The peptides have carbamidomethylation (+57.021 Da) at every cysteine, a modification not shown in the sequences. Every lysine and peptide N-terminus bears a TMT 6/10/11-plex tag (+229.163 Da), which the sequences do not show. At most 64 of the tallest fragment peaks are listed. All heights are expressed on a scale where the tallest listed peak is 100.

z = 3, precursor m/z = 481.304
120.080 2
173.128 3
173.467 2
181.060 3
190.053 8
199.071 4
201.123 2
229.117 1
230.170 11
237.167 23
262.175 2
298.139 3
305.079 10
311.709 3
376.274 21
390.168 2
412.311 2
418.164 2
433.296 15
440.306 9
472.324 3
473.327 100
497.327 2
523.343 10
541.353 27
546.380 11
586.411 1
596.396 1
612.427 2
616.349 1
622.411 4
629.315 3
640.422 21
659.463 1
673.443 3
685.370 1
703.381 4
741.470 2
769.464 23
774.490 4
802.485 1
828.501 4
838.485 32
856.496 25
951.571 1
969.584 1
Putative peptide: PITVESLPK
Match probability: 99%
Mods: only the fixed ones
Theoretical neutral mass: 1440.8958 Da
Cleavages seen: 7 of 8
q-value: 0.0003
Organism: Chaetomium thermophilum
Order not fixed by the main ion series: P1-I2
Assignments: 473.33: y2 | 838.49: b6-H2O | 541.35: b3 | 856.50: b6 | 769.46: b5 | 237.17: y2 2+ | 640.42: b4 | 376.27: y1 | 230.17: cleaved tag | 523.34: b3-H2O | 440.31: b2 | 828.50: a6 | 622.41: b4-H2O | 673.44: y4 | 173.13: internal TV-CO | 412.31: a2 | 201.12: internal TV | 612.43: a4 | 741.47: a5 | 229.12: internal VE | 951.57: b7-H2O | 586.41: y3 | 969.58: b7 | 802.49: y5

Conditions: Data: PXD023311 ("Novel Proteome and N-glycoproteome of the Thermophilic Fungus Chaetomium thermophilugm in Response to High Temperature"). The specimen is from Thermochaetoides thermophila. enzyme=trypsin. These are HCD spectra acquired on Q Exactive Plus.